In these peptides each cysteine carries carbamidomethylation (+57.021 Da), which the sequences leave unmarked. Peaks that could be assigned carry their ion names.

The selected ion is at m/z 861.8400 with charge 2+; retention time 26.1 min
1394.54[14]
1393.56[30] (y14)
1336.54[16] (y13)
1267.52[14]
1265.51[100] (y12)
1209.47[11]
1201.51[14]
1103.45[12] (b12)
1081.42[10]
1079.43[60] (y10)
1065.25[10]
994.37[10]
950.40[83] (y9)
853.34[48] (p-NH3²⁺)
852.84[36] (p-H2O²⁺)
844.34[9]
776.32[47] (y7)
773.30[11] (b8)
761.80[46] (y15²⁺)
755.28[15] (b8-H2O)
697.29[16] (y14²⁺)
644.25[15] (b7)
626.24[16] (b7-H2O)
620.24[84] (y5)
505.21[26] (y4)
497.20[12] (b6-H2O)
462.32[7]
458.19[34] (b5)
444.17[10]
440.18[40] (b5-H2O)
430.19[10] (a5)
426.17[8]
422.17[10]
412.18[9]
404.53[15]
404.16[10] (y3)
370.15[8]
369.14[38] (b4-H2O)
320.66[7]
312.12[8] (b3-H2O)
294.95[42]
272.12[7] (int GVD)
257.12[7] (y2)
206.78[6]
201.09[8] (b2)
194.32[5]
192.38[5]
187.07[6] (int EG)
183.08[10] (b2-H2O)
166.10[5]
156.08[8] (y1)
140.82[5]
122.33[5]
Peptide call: EAEGAGEESSGVDTM[+15.9949]TH
Match probability: 0.99
Calculated monoisotopic mass: 1721.6686 Da | Precursor error: -1.9 ppm | Intensity explained: 78% | Cleavages seen: 12 of 16 | From protein: Sorting nexin-4 (SNX4, O95219) | Taxon: Homo sapiens | Precursor neutral mass: 1721.665 Da

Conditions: The sample derives from Homo sapiens. Ions fragmented via HCD.